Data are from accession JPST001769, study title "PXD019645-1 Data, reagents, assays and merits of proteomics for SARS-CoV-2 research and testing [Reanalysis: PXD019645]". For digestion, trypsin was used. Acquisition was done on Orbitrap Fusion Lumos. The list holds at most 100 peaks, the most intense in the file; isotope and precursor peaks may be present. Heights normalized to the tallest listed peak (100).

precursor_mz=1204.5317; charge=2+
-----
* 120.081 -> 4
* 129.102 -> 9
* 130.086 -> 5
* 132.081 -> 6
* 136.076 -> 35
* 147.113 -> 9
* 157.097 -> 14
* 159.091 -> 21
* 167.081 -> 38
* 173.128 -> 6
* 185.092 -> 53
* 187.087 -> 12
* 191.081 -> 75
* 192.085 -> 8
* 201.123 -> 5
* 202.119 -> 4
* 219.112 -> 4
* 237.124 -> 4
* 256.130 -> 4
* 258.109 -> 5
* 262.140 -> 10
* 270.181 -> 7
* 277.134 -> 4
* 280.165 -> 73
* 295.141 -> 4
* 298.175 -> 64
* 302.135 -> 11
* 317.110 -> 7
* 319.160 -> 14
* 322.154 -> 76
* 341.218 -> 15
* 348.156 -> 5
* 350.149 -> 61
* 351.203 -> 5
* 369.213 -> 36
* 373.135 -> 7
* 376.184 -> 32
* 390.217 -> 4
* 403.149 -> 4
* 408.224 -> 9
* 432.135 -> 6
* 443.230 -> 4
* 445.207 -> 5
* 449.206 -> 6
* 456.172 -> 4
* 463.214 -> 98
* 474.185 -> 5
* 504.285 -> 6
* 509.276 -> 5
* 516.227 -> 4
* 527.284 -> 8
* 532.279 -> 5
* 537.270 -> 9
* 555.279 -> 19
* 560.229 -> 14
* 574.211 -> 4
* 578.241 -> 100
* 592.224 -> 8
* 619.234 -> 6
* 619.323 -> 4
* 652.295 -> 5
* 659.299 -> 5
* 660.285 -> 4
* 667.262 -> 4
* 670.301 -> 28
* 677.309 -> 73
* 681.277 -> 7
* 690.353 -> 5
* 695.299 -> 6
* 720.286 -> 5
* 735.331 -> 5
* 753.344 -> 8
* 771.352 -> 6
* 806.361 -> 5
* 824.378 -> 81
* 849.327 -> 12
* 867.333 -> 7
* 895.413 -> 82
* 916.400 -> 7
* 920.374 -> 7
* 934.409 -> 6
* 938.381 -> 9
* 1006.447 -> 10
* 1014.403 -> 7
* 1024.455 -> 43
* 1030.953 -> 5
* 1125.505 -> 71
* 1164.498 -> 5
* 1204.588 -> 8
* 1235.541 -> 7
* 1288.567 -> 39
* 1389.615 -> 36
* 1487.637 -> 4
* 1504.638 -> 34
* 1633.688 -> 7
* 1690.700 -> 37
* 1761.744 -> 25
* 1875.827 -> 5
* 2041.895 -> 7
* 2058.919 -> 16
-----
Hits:
1) YWPSLAGEDTYTEAFVDSGGDK (confidence 0.99)
Modifications: none
Formula: C108H150N24O39
Theoretical neutral mass: 2407.0492 Da
Mass error: -0.1 ppm
Explained intensity: 78%
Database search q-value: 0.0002
Precursor neutral mass: 2407.049 Da
Order not fixed by the main ion series: Y1-W2, P3-L5
Identified fragments: 120.081 [imm F] | 129.102 [y1-H2O+] | 130.086 [y1-NH3+] | 136.076 [imm Y] | 147.113 [y1+] | 157.097 [int PS-CO] | 159.091 [imm W] | 167.081 [int PS-H2O] | 173.128 [int SL-CO] | 185.092 [int PS] | 201.123 [int SL] | 219.112 [int AF] | 258.109 [int AGE] | 262.140 [y2+] | 280.165 [int PSL-H2O] | 298.175 [int PSL] | 302.135 [y3-NH3+] | 317.110 [int DSGG] | 319.160 [y3+] | 322.154 [a2+] | 348.156 [int EAF] | 350.149 [b2+] | 369.213 [int PSLA] | 373.135 [int AGED] | 376.184 [y4+] | 445.207 [y5-H2O+] | 449.206 [int TEAF] | 463.214 [y5+] | 516.227 [b4-H2O+] | 555.279 [int PSLAGE] | 560.229 [y6-H2O+] | 578.241 [y6+] | 659.299 [y7-H2O+] | 660.285 [y7-NH3+] | 677.309 [y7+] | 806.361 [y8-H2O+] | 824.378 [y8+] | 895.413 [y9+] | 1006.447 [y10-H2O+] | 1024.455 [y10+] | 1125.505 [y11+] | 1288.567 [y12+] | 1389.615 [y13+] | 1504.638 [y14+] | 1633.688 [y15+] | 1690.700 [y16+] | 1761.744 [y17+] | 2041.895 [y20-NH3+] | 2058.919 [y20+]